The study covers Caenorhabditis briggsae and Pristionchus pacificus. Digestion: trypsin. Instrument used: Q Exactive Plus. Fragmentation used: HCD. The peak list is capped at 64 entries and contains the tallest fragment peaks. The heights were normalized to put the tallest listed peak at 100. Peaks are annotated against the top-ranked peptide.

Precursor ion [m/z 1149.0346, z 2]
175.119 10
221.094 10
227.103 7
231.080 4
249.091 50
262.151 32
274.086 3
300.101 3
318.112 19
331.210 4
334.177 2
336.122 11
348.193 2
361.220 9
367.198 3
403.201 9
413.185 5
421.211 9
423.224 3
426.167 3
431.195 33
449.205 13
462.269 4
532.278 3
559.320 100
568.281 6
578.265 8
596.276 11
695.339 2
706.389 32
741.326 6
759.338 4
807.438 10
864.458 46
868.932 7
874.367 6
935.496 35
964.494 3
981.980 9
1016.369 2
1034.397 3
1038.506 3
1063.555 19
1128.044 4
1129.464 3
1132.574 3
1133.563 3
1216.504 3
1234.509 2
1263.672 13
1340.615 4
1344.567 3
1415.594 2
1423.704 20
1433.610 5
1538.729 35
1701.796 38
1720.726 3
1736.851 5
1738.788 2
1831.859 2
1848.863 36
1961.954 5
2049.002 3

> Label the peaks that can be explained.
175.119 = y1; 221.094 = a2; 231.080 = b2-H2O; 249.091 = b2; 262.151 = y2; 318.112 = b3-H2O; 336.122 = b3; 348.193 = SIF internal; 361.220 = y3; 403.201 = GTFP internal; 421.211 = a4; 426.167 = FYD internal; 431.195 = b4-H2O; 449.205 = b4; 462.269 = y4; 532.278 = y10^2; 559.320 = y5; 568.281 = a5; 578.265 = b5-H2O; 596.276 = b5; 695.339 = b6-CH4SO; 706.389 = y6; 741.326 = b6-H2O; 759.338 = b6; 807.438 = y7; 864.458 = y8; 874.367 = b7; 935.496 = y9; 1034.397 = b8; 1063.555 = y10; 1129.464 = b9-H2O; 1132.574 = y11-H2O; 1133.563 = y11-NH3; 1216.504 = b10-H2O; 1234.509 = b10; 1263.672 = y12; 1344.567 = b11-H2O; 1415.594 = b12-H2O; 1423.704 = y13; 1433.610 = b12; 1538.729 = y14; 1701.796 = y15; 1720.726 = b15-H2O; 1848.863 = y16; 1961.954 = y17

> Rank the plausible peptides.
M[+15.9949]TSIFYDC[+57.0215]LSQAGTFPTVSR
ID confidence: firm, 99%

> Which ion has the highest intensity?
m/z 559.320 = y5; the last 5 residues (PTVSR), charge 1+.